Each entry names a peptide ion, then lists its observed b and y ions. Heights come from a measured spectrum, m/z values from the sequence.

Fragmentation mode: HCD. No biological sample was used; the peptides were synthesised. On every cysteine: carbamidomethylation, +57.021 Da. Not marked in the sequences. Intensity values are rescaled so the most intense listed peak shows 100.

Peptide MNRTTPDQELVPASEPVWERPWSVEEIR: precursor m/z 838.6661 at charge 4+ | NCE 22
175.119=1 y1
246.091=1 b2
402.192=1 b3
472.716=2 b8^2+
503.239=1 b4
537.238=23 b9^2+
561.626=2 y13^3+
593.780=54 b10^2+
604.287=4 b5
643.314=44 b11^2+
689.681=68 y17^3+
691.840=1 b12^2+
722.704=6 y18^3+
727.359=1 b13^2+
743.875=1 y11^2+
770.875=1 b14^2+
816.367=2 b7
835.396=1 b15^2+
841.936=13 y13^2+
906.457=2 y14^2+
944.425=1 b8
949.973=6 y15^2+
950.475=5 y24^3+
985.492=2 y16^2+
1026.496=1 b18^2+
1034.018=100 y17^2+
1073.468=6 b9
1083.553=5 y18^2+
1140.095=1 y19^2+
1171.622=1 y9
1186.552=7 b10
1285.620=18 b11

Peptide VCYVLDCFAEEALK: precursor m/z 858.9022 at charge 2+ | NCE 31
147.113=23 y1
260.106=100 b2
260.197=18 y2
331.234=15 y3
423.170=95 b3
460.277=16 y4
522.238=21 b4
589.319=12 y5
660.356=12 y6
967.455=27 y8
1082.482=76 y9
1195.566=92 y10
1294.635=42 y11
1457.698=50 y12

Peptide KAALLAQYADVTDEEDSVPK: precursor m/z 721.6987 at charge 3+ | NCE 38
147.113=24 y1
200.139=3 b2
244.166=100 y2
271.176=9 b3
284.694=3 b6^2+
343.234=3 y3
384.261=16 b4
430.266=10 y4
497.345=31 b5
545.293=9 y5
568.382=23 b6
674.336=7 y6
696.440=40 b7
803.378=8 y7
859.504=12 b8
918.405=12 y8
960.465=3 b18^2+
1019.453=11 y9
1045.568=32 b10

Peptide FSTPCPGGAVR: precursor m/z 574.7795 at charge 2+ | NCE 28
175.119=3 y1
235.108=6 b2
278.664=3 y6^2+
336.155=1 b3
358.679=12 y7^2+
407.205=100 y8^2+
457.729=41 y9^2+
459.267=3 y5
556.320=71 y6
593.239=1 b5
716.351=14 y7
813.404=96 y8
914.451=9 y9
1001.483=6 y10

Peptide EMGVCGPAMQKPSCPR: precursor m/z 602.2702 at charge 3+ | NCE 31
175.119=3 y1
261.090=5 b2
272.172=4 y2
308.647=1 y5^2+
318.112=6 b3
372.695=3 y6^2+
432.202=1 y3
502.244=4 y8^2+
519.234=2 y4
537.763=1 y9^2+
586.289=22 y10^2+
614.800=55 y11^2+
616.287=47 y5
687.304=1 b13^2+
694.815=100 y12^2+
744.382=18 y6
772.860=46 y14^2+
838.380=2 y15^2+
872.441=11 y7
1003.481=7 y8
1074.518=3 y9
1171.571=3 y10
1228.593=3 y11

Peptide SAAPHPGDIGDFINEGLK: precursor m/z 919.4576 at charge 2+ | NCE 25
147.113=4 y1
159.076=2 b2
230.114=3 b3
260.197=3 y2
317.218=11 y3
327.166=3 b4
446.261=4 y4
464.225=51 b5
560.304=7 y5
561.278=1 b6
673.388=2 y6
687.849=10 y13^2+
696.831=1 b14^2+
733.326=15 b8
756.378=11 y14^2+
761.352=3 b15^2+
789.863=10 b16^2+
804.904=100 y15^2+
820.456=14 y7
840.423=27 y16^2+
846.405=15 b17^2+
846.410=15 b9
875.942=2 y17^2+
903.432=3 b10
935.483=2 y8
992.505=8 y9
1018.459=13 b11
1105.589=14 y10
1165.527=5 b12
1277.637=5 y12
1278.611=9 b13
1374.690=71 y13
1392.654=4 b14
1511.749=3 y14
1521.697=9 b15
1578.718=3 b16
1608.802=2 y15
1691.802=5 b17

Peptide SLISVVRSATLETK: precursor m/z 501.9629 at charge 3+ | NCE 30
147.113=6 y1
201.123=25 b2
248.160=20 y2
314.207=5 b3
377.203=2 y3
401.239=1 b4
453.256=1 y8^2+
490.287=1 y4
502.790=4 y9^2+
552.325=10 y10^2+
591.335=1 y5
595.841=69 y11^2+
652.383=100 y12^2+
708.925=2 y13^2+
749.404=1 y7
905.505=1 y8
1004.573=1 y9
1103.642=1 y10
1190.674=1 y11

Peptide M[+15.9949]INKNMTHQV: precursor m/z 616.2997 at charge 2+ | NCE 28
246.145=20 y2
383.204=26 y3
493.731=42 b8^2+
557.760=100 b9^2+
729.335=20 y6
849.396=23 b7
971.473=44 y8
986.455=61 b8

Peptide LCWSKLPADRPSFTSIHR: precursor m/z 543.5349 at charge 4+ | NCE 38
175.119=38 y1
274.122=18 b2
312.178=11 y2
461.909=7 y12^3+
512.294=7 y4
547.233=4 b4
550.802=12 y9^2+
608.315=5 y10^2+
613.342=4 y5
643.834=14 y11^2+
675.328=7 b5
692.360=100 y12^2+
748.902=18 y13^2+
788.412=3 b6
812.950=8 y14^2+
856.466=23 y15^2+
944.495=13 y8

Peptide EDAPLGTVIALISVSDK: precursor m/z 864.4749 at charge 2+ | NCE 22
147.113=2 y1
245.077=3 b2
316.114=8 b3
349.172=10 y3
526.251=6 b5
535.272=19 y5
583.272=6 b6
648.356=12 y6
684.320=3 b7
706.922=100 y14^2+
742.440=26 y15^2+
761.440=11 y7
783.388=4 b8
832.477=23 y8
896.472=3 b9
945.562=28 y9
1044.630=19 y10
1145.678=11 y11
1193.678=6 b12
1202.699=32 y12
1412.836=19 y14

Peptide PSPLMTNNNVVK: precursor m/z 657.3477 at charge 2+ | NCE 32
147.113=51 y1
185.092=47 b2
246.181=14 y2
395.229=15 b4
565.305=93 y10^2+
608.821=11 y11^2+
687.378=29 y6
788.426=95 y7
919.467=100 y8
1032.551=48 y9
1129.603=58 y10
1216.635=11 y11

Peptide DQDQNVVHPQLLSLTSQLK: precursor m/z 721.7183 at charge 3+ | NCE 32
147.113=61 y1
244.093=100 b2
260.197=34 y2
576.335=25 y5
682.898=49 y12^2+
689.419=23 y6
776.451=33 y7
838.988=29 y15^2+
903.018=27 y16^2+
960.531=73 y17^2+
1227.731=80 y11
1364.790=22 y12

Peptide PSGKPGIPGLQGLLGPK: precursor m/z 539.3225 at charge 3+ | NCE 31
147.113=6 y1
185.092=5 b2
242.114=2 b3
244.166=5 y2
262.645=1 b6^2+
301.187=11 y3
319.187=18 b7^2+
356.721=1 y7^2+
367.713=3 b8^2+
370.208=15 b4
396.224=11 b9^2+
413.263=2 y8^2+
414.271=5 y4
452.766=5 b10^2+
467.261=1 b5
490.300=100 y10^2+
516.795=2 b11^2+
524.283=3 b6
527.355=1 y5
545.306=2 b12^2+
584.377=20 y6
623.880=3 y13^2+
637.367=37 b7
712.435=17 y7
716.438=4 y15^2+
759.954=17 y16^2+
791.441=3 b9
825.519=6 y8
882.541=16 y9
904.525=2 b10
979.594=27 y10
1246.752=3 y13